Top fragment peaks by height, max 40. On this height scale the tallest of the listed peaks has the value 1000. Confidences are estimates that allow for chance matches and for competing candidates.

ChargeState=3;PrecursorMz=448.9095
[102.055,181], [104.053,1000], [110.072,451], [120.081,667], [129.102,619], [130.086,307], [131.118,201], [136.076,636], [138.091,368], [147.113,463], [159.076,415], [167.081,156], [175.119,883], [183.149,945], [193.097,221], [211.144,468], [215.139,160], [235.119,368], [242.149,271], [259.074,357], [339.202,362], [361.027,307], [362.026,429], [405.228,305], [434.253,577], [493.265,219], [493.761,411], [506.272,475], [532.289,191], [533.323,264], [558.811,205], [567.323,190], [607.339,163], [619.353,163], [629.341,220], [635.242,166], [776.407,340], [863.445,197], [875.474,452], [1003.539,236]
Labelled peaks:
immonium E 102.06
immonium M 104.05
y1 175.12
int. PLQ 339.20
y10³⁺ 405.23
y3 434.25
y8-H2O²⁺ 493.27
y8-NH3²⁺ 493.76
y4 533.32
y9²⁺ 558.81
y10²⁺ 607.34
y6 776.41
y7 875.47
y8 1003.54
Best candidate: MPLQVNEVMKR (99%)
Elemental formula: C57H101N17O16S2
Calculated monoisotopic mass: 1343.7054 Da
Intensity explained: 37%
Bond coverage: 8 of 10
Stretches of unproven order: N6-E7, M9-K10

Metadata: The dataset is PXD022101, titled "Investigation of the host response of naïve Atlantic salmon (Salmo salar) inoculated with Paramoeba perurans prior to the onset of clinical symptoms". Material from Salmo salar was analysed. Serum diluted in Tris/SDS buffer, reduced with DTT, FASP clean-up, iodoacetamide alkylation, trypsin digestion, C18 StageTip desalting; 60 min C18 nanoLC gradient, Q Exactive data-dependent top-12 HCD, label-free. Recorded for this sample: material: blood serum. The protease used was trypsin. Instrument = Q Exactive; fragmentation = HCD.